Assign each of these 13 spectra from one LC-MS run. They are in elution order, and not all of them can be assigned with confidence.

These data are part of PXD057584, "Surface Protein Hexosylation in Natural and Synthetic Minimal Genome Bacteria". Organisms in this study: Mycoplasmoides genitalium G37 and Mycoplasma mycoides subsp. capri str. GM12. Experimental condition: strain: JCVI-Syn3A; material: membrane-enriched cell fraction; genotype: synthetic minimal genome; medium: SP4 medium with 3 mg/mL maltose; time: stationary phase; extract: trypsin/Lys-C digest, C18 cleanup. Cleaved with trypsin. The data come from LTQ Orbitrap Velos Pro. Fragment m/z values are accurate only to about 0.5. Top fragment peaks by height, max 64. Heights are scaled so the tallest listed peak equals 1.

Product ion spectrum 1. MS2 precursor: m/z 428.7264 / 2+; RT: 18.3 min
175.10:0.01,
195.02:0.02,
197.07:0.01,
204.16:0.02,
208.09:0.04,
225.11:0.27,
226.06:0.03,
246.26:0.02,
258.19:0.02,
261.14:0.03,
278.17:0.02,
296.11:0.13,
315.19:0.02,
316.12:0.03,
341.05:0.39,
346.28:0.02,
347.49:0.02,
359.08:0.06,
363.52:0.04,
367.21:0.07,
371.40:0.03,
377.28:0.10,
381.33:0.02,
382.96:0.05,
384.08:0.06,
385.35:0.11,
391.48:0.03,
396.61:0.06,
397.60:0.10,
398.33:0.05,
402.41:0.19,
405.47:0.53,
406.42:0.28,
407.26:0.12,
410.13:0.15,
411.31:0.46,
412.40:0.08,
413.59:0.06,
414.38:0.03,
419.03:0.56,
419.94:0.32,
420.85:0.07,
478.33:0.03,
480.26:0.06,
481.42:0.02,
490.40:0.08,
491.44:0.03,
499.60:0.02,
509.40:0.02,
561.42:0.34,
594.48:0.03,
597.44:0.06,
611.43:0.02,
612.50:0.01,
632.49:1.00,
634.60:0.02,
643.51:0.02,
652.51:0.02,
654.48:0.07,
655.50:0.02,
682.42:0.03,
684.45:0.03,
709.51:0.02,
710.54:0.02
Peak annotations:
  377.28 y3
  490.40 y4
  561.42 y5
  632.49 y6
  385.35 y7++
  225.11 b2
  296.11 b3
  367.21 b4
  480.26 b5
  611.43 b6
  682.42 b7
  481.42 b5 13C
  491.44 y4 13C
Interpretation: SHAAIMAR
Reliability: 0.99
Also possible: none found
Modifications: none | Chemical formula: C35H61N13O10S | Calculated monoisotopic mass: 855.4385 Da | Precursor mass error: -0.3 ppm | Bond coverage: 7 of 7 | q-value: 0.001 | Residues the ladder does not order: none

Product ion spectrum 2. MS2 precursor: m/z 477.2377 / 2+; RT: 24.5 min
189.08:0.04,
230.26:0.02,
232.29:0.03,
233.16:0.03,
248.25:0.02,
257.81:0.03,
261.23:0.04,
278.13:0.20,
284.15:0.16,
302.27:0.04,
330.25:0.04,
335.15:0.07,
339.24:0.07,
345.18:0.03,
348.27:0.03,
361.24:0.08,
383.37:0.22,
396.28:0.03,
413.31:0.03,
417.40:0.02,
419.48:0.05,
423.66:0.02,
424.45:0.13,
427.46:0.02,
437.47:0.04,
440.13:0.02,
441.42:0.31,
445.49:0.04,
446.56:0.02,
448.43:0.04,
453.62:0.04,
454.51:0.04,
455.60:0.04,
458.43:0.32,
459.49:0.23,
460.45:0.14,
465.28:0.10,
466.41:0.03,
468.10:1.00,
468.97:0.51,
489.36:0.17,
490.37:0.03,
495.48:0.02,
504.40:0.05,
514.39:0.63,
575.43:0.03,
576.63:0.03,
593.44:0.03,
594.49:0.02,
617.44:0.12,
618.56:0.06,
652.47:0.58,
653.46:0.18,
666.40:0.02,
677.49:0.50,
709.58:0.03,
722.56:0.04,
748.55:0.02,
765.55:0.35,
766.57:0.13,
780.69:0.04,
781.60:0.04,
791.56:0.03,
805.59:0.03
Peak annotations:
  232.29 y2
  361.24 y3
  489.36 y4
  652.47 y5
  765.55 y6
  383.37 y6++
  302.27 b3
  465.28 b4
  593.44 b5
  722.56 b6
  284.15 b3-H2O
  575.43 b5-H2O
  468.10 p-H2O++
  466.41 b4 13C
  490.37 y4 13C
  653.46 y5 13C
  766.57 y6 13C
Interpretation: STIYQEGR
Reliability: 0.98
Also possible: none found
Modifications: none | Chemical formula: C40H64N12O15 | Calculated monoisotopic mass: 952.4614 Da | Precursor mass error: -0.6 ppm | Bond coverage: 5 of 7 | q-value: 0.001 | Residues the ladder does not order: S1-T2, G7-R8

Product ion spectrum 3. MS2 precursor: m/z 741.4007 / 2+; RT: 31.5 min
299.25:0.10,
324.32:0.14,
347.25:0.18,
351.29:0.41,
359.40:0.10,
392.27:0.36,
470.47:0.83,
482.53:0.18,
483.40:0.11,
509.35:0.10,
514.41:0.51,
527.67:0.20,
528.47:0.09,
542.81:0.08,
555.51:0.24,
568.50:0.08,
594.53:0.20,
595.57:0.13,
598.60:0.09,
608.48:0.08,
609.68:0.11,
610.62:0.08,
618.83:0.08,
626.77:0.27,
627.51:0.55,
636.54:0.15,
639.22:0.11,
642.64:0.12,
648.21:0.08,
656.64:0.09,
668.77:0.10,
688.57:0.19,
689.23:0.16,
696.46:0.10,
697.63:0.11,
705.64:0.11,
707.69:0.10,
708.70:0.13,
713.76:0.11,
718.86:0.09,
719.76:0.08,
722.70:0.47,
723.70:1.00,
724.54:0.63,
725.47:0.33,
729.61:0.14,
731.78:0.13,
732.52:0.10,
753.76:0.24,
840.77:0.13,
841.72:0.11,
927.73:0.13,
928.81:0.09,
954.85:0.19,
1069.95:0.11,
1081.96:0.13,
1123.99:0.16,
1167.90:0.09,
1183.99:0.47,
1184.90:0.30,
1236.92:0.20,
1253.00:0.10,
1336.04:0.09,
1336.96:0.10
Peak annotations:
  359.40 y3
  555.51 y5
  656.64 y6
  753.76 y7
  840.77 y8
  954.85 y9
  1069.95 y10
  1183.99 y11
  299.25 b2
  642.64 b5
  729.61 b6
  927.73 b8
  1123.99 b10
  1236.92 b11
  1336.04 b12
  732.52 p-H2O++
  928.81 b8 13C
  1184.90 y11 13C
Interpretation: [Carbamidomethyl]-IQNDNSPTPVIVK
Reliability: 0.70
Also possible: something unlisted (0.30)

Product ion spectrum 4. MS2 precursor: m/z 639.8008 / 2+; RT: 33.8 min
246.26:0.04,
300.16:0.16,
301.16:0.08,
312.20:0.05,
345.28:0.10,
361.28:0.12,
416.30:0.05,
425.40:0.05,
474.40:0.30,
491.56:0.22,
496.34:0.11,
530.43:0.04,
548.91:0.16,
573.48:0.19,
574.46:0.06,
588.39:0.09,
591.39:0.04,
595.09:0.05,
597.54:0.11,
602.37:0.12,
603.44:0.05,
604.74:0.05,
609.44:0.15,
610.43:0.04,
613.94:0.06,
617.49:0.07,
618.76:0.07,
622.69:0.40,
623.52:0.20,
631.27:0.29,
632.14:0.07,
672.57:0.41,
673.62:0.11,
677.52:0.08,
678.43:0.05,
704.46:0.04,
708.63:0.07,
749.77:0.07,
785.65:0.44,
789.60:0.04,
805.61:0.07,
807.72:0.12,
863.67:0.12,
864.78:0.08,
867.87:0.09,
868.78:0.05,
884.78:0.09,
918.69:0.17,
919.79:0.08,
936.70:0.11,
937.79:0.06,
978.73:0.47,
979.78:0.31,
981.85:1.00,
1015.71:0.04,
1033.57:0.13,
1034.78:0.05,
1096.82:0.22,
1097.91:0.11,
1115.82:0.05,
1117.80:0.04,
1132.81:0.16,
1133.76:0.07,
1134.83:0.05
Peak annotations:
  246.26 y2
  361.28 y3
  474.40 y4
  602.37 y5
  749.77 y6
  863.67 y7
  978.73 y8
  416.30 b3
  530.43 b4
  677.52 b5
  805.61 b6
  918.69 b7
  1033.57 b8
  1132.81 b9
  1015.71 b8-H2O
  631.27 p-H2O++
  603.44 y5 13C
  678.43 b5 13C
  864.78 y7 13C
  919.79 b7 13C
  979.78 y8 13C
  1133.76 b9 13C
Interpretation: [Carbamidomethyl]-DQDNFQLDVK
Reliability: 0.65
Also possible: D[Carbamidomethyl]QDNFQLDVK (0.05); something unlisted (0.30)
The fragments leave the site open.

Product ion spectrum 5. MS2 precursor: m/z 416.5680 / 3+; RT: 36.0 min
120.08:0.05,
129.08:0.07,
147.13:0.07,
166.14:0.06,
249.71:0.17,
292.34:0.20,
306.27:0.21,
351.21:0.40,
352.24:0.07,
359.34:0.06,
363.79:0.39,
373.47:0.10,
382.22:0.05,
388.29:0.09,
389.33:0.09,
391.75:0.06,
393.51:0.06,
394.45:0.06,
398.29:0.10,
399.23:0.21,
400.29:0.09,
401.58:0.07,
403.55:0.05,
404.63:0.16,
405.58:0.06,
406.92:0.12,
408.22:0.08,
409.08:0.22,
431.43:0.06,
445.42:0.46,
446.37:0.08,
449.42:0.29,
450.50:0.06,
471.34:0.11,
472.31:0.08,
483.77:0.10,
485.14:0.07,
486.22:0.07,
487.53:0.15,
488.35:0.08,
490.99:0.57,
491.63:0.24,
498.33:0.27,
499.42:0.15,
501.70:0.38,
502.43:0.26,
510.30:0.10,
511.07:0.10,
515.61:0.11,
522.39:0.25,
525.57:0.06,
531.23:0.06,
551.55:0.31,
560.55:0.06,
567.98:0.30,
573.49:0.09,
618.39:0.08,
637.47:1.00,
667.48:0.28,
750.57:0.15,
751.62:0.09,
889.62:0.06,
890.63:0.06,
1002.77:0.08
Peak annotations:
  147.13 y1
  359.34 y3
  522.39 y4
  637.47 y5
  750.57 y6
  449.42 y7++
  351.21 b2
  498.33 b3
  249.71 b3++
  306.27 b4++
  363.79 b5++
  889.62 b6
  445.42 b6++
  501.70 b7++
  551.55 b8++
  129.08 y1-H2O
  120.08 immonium F
  352.24 b2 13C
  751.62 y6 13C
Interpretation: [Carbamidomethyl]-RHFLDYLVK
Reliability: 0.55
Also possible: RH[Carbamidomethyl]FLDYLVK (0.20); something unlisted (0.25)
The fragments leave the site open.

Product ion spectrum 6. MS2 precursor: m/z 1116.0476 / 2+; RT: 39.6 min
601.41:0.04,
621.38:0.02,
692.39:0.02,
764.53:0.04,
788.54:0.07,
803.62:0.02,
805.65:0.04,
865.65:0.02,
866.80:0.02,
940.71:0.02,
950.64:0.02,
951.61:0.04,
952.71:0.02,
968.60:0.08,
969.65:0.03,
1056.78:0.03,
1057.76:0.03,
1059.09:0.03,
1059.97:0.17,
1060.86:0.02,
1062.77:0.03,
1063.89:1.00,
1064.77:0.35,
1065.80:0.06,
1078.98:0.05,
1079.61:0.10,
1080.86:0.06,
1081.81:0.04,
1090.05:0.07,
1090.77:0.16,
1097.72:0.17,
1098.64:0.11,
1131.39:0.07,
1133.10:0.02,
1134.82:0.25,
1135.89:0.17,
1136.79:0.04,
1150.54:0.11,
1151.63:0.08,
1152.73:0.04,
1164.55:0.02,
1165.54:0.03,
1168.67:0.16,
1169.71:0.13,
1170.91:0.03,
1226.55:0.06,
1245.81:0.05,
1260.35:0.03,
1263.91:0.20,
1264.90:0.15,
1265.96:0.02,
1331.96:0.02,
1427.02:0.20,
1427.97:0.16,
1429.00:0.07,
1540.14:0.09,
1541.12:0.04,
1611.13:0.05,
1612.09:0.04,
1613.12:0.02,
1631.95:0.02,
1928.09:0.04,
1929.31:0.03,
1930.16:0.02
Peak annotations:
  601.41 y6
  764.53 y7
  865.65 y8
  1063.89 y10
  1134.82 y11
  1263.91 y12
  1427.02 y13
  1540.14 y14
  1611.13 y15
  621.38 b5
  692.39 b6
  805.65 b7
  968.60 b8
  1097.72 b9
  1168.67 b10
  1245.81 y12-H2O
  788.54 b7-NH3
  950.64 b8-H2O
  951.61 b8-NH3
  1079.61 b9-H2O
  1080.86 b9-NH3
  1150.54 b10-H2O
  940.71 a8
  952.71 b8-NH3 13C
  969.65 b8 13C
  1064.77 y10 13C
  1081.81 b9-NH3 13C
  1098.64 b9 13C
  1135.89 y11 13C
  1151.63 b10-H2O 13C
  1169.71 b10 13C
  1264.90 y12 13C
  1427.97 y13 13C
  1541.12 y14 13C
  1612.09 y15 13C
Interpretation: NN[Deamidated]IDYALYEAPTTYGQIGVK
Reliability: 0.70
Also possible: N[Deamidated]NIDYALYEAPTTYGQIGVK (0.25)
The fragments leave the site open.

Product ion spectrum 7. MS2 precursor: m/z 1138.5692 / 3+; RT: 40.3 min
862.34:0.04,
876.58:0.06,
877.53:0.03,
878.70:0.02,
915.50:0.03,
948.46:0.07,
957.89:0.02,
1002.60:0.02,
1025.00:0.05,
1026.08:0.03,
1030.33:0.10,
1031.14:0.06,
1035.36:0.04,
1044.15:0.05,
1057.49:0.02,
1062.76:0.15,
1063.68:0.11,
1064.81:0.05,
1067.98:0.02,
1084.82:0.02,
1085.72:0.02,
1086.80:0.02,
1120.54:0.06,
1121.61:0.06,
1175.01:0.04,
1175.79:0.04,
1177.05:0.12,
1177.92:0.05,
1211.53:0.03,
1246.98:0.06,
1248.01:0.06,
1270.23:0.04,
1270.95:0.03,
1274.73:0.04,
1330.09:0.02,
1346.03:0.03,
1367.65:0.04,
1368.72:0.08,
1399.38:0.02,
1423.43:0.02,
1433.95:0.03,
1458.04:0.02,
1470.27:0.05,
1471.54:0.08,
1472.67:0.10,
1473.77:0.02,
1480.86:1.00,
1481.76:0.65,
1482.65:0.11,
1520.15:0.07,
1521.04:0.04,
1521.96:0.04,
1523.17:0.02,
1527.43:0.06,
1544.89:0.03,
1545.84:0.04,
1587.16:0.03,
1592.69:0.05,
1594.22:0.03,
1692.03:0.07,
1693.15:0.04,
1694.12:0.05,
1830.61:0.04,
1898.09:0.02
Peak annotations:
  876.58 y8
  1062.76 y9
  1246.98 y11
  1346.03 y12
  1692.03 y16
  1030.33 y29+++
  1594.22 y30++
  862.34 b16++
  1177.05 b23++
  1471.54 y28-H2O++
  877.53 y8 13C
  1063.68 y9 13C
  1693.15 y16 13C
Interpretation: LNVKPESVQAYVAGEHGDSSVAIWSQANIMGR
Reliability: 0.85
Also possible: something unlisted (0.15)
Modifications: none | Chemical formula: C148H233N43O48S | Calculated monoisotopic mass: 3412.6834 Da | Precursor mass error: +0.7 ppm | Bond coverage: 7 of 31 | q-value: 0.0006 | Residues the ladder does not order: L1-N2, K4-H16, G17-S20, A22-I23, S25-R32

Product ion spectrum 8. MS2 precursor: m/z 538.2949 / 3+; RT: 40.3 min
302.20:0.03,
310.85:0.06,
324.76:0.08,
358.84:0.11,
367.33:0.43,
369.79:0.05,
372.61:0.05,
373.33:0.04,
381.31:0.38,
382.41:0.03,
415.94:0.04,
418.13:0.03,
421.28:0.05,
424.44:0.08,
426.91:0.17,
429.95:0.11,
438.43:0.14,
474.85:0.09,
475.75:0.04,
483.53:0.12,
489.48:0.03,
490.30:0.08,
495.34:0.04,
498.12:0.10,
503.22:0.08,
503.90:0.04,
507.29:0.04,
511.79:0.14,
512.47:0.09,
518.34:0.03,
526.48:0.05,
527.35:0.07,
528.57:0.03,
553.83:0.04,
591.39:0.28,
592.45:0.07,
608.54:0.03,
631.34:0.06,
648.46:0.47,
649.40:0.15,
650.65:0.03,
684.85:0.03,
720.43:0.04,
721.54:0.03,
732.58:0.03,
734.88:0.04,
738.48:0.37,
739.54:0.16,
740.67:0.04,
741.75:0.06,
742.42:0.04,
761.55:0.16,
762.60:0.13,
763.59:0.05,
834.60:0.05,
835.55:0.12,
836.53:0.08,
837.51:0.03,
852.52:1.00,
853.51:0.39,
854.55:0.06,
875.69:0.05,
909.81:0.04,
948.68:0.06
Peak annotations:
  490.30 y4
  591.39 y5
  738.48 y6
  852.52 y7
  426.91 y7++
  483.53 y8++
  421.28 b4
  648.46 b6
  324.76 b6++
  761.55 b7
  381.31 b7++
  875.69 b8
  438.43 b8++
  511.79 b9++
  720.43 y6-H2O
  518.34 b5-NH3
  592.45 y5 13C
  649.40 b6 13C
  739.54 y6 13C
  853.51 y7 13C
Interpretation: IGHLNILNFTDVEK
Reliability: 0.99
Also possible: none found
Modifications: none | Chemical formula: C73H117N19O22 | Calculated monoisotopic mass: 1611.8621 Da | Precursor mass error: +0.5 ppm | Bond coverage: 6 of 13 | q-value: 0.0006 | Residues the ladder does not order: I1-L4, N5-I6, D11-K14

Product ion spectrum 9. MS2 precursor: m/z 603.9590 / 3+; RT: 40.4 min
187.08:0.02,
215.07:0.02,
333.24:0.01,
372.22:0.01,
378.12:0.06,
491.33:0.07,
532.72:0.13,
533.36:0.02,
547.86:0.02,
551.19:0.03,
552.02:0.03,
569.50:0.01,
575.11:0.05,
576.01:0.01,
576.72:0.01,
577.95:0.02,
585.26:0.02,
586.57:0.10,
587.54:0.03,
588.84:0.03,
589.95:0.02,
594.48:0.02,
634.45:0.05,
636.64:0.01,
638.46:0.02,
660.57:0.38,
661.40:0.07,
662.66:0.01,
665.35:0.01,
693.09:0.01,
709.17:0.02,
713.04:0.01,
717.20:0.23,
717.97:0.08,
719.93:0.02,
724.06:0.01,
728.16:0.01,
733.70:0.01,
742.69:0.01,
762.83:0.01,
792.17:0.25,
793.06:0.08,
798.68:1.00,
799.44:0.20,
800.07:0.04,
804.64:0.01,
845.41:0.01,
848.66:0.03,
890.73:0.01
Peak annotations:
  634.45 y6
  551.19 y10++
  586.57 y11++
  660.57 y12++
  717.20 y13++
  798.68 y14++
  215.07 b2
  378.12 b3
  491.33 b4
  709.17 b6
  588.84 b10++
  187.08 a2
  532.72 b9++ or y14+++
Interpretation: DVYIFAC[Carbamidomethyl]HGLFN[Deamidated]GPAK
Reliability: 0.95
Also possible: none found
Modifications: carbamidomethylation on C7 and deamidation on N12 | Chemical formula: C84H120N20O23S | Calculated monoisotopic mass: 1808.8556 Da | Precursor mass error: -0.2 ppm | Bond coverage: 6 of 15 | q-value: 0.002 | Residues the ladder does not order: D1-V2, C7-L10, F11-K16

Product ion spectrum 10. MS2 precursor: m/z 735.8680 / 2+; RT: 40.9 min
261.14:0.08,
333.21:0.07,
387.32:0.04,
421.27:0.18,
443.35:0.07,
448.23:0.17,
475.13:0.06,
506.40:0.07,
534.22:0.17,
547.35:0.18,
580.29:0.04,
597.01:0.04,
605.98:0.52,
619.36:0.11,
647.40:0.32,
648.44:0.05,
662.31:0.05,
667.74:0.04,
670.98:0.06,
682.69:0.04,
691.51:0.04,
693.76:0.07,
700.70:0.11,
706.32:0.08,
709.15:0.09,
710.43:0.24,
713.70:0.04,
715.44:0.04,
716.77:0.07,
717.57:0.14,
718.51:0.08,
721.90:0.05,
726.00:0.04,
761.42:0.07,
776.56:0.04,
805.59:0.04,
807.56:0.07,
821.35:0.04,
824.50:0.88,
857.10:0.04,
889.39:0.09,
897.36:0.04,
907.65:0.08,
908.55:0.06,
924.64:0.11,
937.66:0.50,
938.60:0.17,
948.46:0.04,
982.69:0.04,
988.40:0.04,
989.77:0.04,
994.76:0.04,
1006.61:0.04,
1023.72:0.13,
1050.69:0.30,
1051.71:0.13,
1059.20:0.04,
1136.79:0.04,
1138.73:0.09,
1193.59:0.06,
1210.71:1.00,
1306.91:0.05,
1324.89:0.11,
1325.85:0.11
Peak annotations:
  333.21 y3
  448.23 y4
  547.35 y5
  710.43 y6
  824.50 y7
  937.66 y8
  1050.69 y9
  1210.71 y10
  605.98 y10++
  261.14 b2
  421.27 b3
  534.22 b4
  647.40 b5
  761.42 b6
  924.64 b7
  1023.72 b8
  1138.73 b9
  1324.89 b11
  807.56 y7-NH3
  1193.59 y10-NH3
  907.65 b7-NH3
  1006.61 b8-NH3
  506.40 a4
  619.36 a5
  648.44 b5 13C
  908.55 b7-NH3 13C
  938.60 y8 13C
  1051.71 y9 13C
  1325.85 b11 13C
Interpretation: FIC[Carbamidomethyl]LINYVDGEK
Reliability: 0.99
Also possible: none found
Modifications: carbamidomethylation on C3 | Chemical formula: C67H103N15O20S | Calculated monoisotopic mass: 1469.7225 Da | Precursor mass error: -0.7 ppm | Bond coverage: 9 of 11 | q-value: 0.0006 | Residues the ladder does not order: F1-I2, G10-E11

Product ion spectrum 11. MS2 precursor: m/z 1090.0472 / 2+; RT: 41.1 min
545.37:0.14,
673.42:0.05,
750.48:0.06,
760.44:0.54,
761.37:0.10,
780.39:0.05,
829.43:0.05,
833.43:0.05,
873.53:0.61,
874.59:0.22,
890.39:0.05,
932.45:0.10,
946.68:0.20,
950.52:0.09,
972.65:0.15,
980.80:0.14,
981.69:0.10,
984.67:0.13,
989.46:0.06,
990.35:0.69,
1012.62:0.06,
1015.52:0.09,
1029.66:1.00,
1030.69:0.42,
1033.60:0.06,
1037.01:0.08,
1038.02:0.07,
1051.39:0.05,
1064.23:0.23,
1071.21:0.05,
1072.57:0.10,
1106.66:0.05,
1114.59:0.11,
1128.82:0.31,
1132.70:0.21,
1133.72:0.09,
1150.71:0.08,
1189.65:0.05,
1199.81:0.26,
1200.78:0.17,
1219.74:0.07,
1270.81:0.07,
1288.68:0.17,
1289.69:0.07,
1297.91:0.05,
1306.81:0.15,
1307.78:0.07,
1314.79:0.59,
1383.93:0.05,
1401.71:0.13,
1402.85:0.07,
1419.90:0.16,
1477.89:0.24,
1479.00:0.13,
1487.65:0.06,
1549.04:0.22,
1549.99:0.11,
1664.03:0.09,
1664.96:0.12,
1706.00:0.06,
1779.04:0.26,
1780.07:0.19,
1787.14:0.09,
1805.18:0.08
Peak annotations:
  545.37 y5
  673.42 y6
  760.44 y7
  873.53 y8
  972.65 y9
  1029.66 y10
  1128.82 y11
  1199.81 y12
  1314.79 y13
  1477.89 y14
  1549.04 y15
  1664.03 y16
  1779.04 y17
  890.39 y17++
  946.68 y18++
  990.35 y19++
  1051.39 b10
  1150.71 b11
  1306.81 b13
  1419.90 b14
  1706.00 b17
  1805.18 b18
  1012.62 y10-NH3
  1297.91 y13-NH3
  1033.60 b10-H2O
  1132.70 b11-H2O
  1189.65 b12-H2O
  1288.68 b13-H2O
  1401.71 b14-H2O
  1787.14 b18-H2O
  761.37 y7 13C
  874.59 y8 13C
  1030.69 y10 13C
  1200.78 y12 13C
  1307.78 b13 13C
  1479.00 y14 13C
  1549.99 y15 13C
  1664.96 y16 13C
  1780.07 y17 13C
Interpretation: TVSLN[Deamidated]DAYDAVGVISQAVNNK
Reliability: 0.90
Also possible: none found
Modifications: deamidation on N5 | Chemical formula: C93H151N25O35 | Calculated monoisotopic mass: 2178.0804 Da | Precursor mass error: -0.3 ppm | Bond coverage: 17 of 20 | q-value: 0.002 | Residues the ladder does not order: T1-V2, N19-K21

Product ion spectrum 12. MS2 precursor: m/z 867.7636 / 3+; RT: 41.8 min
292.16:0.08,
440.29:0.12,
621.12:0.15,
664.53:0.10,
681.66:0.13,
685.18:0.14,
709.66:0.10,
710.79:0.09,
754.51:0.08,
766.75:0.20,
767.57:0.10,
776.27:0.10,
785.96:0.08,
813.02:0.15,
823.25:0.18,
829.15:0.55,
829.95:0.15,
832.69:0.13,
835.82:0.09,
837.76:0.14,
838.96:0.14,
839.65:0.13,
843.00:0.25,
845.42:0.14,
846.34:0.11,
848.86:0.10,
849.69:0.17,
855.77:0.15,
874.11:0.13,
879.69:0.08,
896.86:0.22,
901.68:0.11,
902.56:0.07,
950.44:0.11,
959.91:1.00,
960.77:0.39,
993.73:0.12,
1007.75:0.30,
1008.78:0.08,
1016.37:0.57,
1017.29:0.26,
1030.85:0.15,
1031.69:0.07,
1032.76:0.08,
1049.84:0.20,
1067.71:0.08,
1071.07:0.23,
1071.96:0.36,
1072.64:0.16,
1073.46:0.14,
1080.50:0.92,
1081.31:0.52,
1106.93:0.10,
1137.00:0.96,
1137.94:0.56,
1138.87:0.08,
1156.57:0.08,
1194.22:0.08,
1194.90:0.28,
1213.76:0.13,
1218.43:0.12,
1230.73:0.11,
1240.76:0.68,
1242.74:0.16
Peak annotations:
  754.51 y6
  1240.76 y10
  685.18 y11++
  766.75 y12++
  959.91 y16++
  1016.37 y17++
  1080.50 y18++
  1137.00 y19++
  1194.22 y20++
  1242.74 y21++
  829.15 y21+++
  440.29 b4
  1067.71 b10
  1230.73 b11
  849.69 b15++
  621.12 y15+++ or y10++
Interpretation: NPDIQIGDTIYKPIEFSEEFSR via the M+3 peak
Reliability: 0.99
Also possible: none found
Modifications: none | Chemical formula: C117H176N28O39 | Calculated monoisotopic mass: 2597.2649 Da | Bond coverage: 11 of 21 | Residues the ladder does not order: G7-I10, P13-E15, S17-R22

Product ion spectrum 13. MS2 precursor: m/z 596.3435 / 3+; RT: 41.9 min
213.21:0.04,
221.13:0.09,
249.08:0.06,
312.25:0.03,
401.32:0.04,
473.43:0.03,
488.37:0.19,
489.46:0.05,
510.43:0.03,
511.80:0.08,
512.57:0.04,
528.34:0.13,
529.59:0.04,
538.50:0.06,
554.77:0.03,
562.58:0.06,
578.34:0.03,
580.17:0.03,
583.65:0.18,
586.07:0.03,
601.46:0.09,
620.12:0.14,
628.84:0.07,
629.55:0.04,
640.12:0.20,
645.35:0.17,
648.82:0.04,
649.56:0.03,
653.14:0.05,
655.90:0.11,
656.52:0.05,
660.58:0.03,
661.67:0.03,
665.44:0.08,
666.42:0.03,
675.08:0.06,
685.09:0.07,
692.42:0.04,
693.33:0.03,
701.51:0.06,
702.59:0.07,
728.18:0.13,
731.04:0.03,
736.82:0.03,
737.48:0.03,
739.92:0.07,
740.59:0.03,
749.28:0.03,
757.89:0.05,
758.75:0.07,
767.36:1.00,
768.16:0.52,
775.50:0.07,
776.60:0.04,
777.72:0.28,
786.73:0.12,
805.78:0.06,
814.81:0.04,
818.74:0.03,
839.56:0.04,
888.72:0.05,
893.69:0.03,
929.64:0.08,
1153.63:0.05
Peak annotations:
  401.32 y3
  488.37 y4
  601.46 y5
  702.59 y6
  473.43 y8++
  786.73 y14++
  213.21 b2
  312.25 b3
  528.34 b5
  839.56 b8
  692.42 b13++
  620.12 y11-H2O++
  728.18 y13-H2O++
  777.72 y14-H2O++
  510.43 b5-H2O
  640.12 b12-H2O++
  489.46 y4 13C
Interpretation: VLVSEPTIDQTISILR via the M+3 peak
Reliability: 0.90
Also possible: none found
Modifications: none | Chemical formula: C79H138N20O26 | Calculated monoisotopic mass: 1783.0091 Da | Bond coverage: 8 of 15 | Residues the ladder does not order: V1-L2, S4-E5, P6-I8, D9-Q10, I14-R16